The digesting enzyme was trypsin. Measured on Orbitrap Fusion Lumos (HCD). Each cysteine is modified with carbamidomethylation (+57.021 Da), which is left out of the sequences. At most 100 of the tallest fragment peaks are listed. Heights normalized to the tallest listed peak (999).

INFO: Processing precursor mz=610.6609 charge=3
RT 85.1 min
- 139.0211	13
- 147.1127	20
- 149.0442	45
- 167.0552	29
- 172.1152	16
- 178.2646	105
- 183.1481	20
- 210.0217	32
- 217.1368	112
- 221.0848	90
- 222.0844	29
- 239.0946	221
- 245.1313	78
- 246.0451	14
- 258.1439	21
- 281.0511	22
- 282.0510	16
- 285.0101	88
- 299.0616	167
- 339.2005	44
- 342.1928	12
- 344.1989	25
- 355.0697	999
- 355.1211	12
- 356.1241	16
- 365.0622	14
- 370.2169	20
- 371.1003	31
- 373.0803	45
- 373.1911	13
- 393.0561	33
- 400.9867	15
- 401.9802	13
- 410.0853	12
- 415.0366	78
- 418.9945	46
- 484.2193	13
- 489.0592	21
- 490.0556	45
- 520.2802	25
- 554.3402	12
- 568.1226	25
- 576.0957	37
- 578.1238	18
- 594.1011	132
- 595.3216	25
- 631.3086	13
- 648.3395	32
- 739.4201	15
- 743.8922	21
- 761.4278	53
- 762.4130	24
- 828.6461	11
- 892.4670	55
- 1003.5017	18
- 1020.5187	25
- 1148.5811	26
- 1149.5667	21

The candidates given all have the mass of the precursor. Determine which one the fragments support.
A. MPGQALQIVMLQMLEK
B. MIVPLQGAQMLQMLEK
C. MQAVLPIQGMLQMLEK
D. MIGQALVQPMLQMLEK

B, peptide MIVPLQGAQMLQMLEK. Matched b and y ion counts: 5 for A, 12 for B, 5 for C and 6 for D.

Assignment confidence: near certain, 99%
Peak labels: y1 (147.1127), y4 (520.2802), y5 (648.3395), y6 (761.4278), y7 (892.4670), y8 (1020.5187), y10 (1148.5811), y13 2+ (743.8922), b2 (245.1313), b3 (344.1989), b5 (554.3402), b7 (739.4201), y2-H2O (258.1439), y5-NH3 (631.3086), y8-NH3 (1003.5017), a2 (217.1368)